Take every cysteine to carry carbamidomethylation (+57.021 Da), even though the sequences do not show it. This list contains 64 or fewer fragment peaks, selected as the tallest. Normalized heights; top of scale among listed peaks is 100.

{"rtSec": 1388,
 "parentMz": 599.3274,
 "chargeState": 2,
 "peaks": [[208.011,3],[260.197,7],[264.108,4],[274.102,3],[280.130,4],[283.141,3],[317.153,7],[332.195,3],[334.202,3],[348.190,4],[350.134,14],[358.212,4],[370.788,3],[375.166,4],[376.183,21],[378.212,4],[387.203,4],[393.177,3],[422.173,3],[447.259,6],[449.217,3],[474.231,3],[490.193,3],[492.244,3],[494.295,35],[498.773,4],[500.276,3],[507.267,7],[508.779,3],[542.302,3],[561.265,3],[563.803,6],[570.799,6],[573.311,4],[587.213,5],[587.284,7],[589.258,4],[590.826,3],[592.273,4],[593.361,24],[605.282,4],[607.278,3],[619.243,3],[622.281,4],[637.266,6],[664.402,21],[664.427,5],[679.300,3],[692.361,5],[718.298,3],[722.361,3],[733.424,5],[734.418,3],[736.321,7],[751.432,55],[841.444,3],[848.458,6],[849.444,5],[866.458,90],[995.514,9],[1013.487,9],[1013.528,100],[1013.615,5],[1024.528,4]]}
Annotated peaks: {"260.197": "y2", "494.295": "y4", "593.361": "y5", "664.402": "y6", "751.432": "y7", "866.458": "y8", "1013.528": "y9", "507.267": "y9²⁺", "563.803": "y10²⁺", "332.195": "b3", "605.282": "b6", "733.424": "y7-H2O", "848.458": "y8-H2O", "849.444": "y8-NH3", "995.514": "y9-H2O", "587.284": "b6-H2O", "274.102": "DSA internal", "348.190": "SFL internal", "350.134": "FDS internal", "376.183": "LFD internal", "447.259": "VSFL internal"}
Sequences that fit:
1. ALFDSAVSFLK 99%
PTMs: none
Molecular formula: C57H88N12O16
Monoisotopic mass: 1196.6441 Da
Mass error: -3.2 ppm

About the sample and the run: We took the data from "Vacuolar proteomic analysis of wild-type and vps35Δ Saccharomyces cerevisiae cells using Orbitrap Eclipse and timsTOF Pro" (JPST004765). The specimen is from Saccharomyces cerevisiae. Vacuoles isolated from stationary-phase yeast cells; label-free LC-MS/MS acquired on Orbitrap Eclipse and timsTOF Pro for cross-validation. Sample details: strain: BY4741; material: isolated vacuoles; genotype: wild type; time: stationary phase. Digestion enzyme: trypsin.